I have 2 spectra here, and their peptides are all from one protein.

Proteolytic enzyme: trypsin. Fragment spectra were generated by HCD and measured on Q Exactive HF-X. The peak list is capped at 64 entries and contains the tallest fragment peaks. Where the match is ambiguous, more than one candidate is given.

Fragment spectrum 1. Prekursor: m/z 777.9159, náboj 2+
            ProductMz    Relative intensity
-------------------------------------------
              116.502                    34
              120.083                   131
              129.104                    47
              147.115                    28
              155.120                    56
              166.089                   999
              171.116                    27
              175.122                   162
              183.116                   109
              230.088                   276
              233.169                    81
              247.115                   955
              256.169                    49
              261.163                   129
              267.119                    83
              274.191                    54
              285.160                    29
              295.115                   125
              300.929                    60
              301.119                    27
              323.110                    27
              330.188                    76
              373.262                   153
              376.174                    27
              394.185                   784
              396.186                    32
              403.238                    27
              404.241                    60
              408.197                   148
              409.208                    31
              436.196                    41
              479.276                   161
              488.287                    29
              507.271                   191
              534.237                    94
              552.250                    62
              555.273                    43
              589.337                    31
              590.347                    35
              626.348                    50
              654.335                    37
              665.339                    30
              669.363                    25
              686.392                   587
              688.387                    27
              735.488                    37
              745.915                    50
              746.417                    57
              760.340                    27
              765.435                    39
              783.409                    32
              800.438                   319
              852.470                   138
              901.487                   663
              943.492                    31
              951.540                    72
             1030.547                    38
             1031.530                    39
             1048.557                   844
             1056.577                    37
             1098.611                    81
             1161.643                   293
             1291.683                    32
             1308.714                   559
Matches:
* VM(ox)FLFTNPTDVVR	almost certain
Fragment ions:
mz,ion
120.083,imm F
175.122,y1
183.116,b2-CH4SO
233.169,internal FL-CO
247.115,b2
261.163,internal FL
267.119,internal M(ox)F-CO
274.191,y2
295.115,internal M(ox)F
330.188,b3-CH4SO
373.262,y3
376.174,b3-H2O
394.185,b3
479.276,a4
488.287,y4
507.271,b4
555.273,internal M(ox)FLF
589.337,y5
626.348,a5
654.335,b5
669.363,y6-NH3
686.392,y6
745.915,parent-CH4SO 2+
746.417,parent-CH4SO 2+ isotope
783.409,y7-NH3
800.438,y7
901.487,y8
1030.547,y9-H2O
1031.530,y9-NH3
1048.557,y9
1161.643,y10
1291.683,y11-NH3
1308.714,y11

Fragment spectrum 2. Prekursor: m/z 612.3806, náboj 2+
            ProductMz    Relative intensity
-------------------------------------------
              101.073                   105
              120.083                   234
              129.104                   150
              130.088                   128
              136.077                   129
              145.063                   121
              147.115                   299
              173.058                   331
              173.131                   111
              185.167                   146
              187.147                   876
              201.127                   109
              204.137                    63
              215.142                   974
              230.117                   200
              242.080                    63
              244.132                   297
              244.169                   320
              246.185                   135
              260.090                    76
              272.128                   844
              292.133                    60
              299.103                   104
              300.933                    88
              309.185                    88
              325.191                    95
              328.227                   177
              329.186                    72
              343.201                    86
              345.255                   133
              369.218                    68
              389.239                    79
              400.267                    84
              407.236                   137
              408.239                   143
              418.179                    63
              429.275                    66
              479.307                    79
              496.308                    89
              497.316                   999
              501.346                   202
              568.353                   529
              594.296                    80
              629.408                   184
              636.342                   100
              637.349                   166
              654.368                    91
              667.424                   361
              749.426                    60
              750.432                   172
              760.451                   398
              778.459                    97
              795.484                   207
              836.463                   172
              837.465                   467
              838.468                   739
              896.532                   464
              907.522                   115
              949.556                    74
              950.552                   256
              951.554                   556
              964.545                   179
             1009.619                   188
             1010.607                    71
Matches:
* TLLTQVAPPGVK	almost certain
Fragment ions:
mz,ion
101.073,imm Q
129.104,y1-H2O
130.088,y1-NH3
147.115,y1
187.147,a2
215.142,b2
246.185,y2
325.191,internal LTQ-H2O
328.227,b3
329.186,internal TQV
343.201,internal LTQ
429.275,b4
496.308,y10-H2O 2+
497.316,y5
568.353,y6
667.424,y7
778.459,y8-NH3
795.484,y8
896.532,y9
1009.619,y10
Further peaks fit a co-eluting peptide: DGSGFMQGVVVK (2+), giving b2 173.058, b3 260.090, y3 345.255, y5 501.346, y6 629.408, y7 760.451, y8 907.522, y9 964.545

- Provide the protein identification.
  Fructose-specific PTS enzymes: IIB component (levE, A0A2X0QLZ7, Brochothrix thermosphacta).

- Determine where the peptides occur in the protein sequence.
  TLLTQVAPPGVK (45-56), VMFLFTNPTDVVR (79-91).

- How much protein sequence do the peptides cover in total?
  Residue count: 25 covered of 161 total (16%).